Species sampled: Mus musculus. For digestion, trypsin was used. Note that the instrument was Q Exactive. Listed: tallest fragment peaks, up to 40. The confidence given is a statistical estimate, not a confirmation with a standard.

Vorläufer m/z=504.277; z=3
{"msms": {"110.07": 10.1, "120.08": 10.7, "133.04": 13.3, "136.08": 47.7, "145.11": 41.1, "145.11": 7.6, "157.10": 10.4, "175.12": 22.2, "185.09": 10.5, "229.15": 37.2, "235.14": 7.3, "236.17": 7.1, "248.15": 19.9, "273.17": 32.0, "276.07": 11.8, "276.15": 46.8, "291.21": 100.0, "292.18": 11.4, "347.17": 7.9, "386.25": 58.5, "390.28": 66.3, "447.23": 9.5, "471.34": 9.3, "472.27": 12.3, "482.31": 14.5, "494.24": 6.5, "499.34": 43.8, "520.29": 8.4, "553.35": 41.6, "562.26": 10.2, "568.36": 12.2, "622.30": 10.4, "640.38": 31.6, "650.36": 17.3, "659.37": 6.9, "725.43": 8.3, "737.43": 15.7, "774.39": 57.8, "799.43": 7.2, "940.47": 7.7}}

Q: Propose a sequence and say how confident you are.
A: (+144.10)-QLIC(+57.02)DPSYVK(+144.10)
How sure: 0.99

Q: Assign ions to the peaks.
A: 133.04 [imm. C(cam)], 136.08 [imm. Y], 145.11 [intact tag], 157.10 [internal PS-CO], 185.09 [internal PS], 273.17 [b1], 276.07 [internal C(+57.02)D], 291.21 [y1], 386.25 [b2], 390.28 [y2], 471.34 [a3], 482.31 [b3-NH3], 499.34 [b3], 553.35 [y3], 640.38 [y4], 659.37 [b4], 737.43 [y5], 774.39 [b5], 940.47 [b7-H2O]

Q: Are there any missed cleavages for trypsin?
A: Missed cleavages: none.

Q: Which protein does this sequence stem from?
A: Rab GDP dissociation inhibitor beta (Gdi2, Q61598), residues 279 to 288.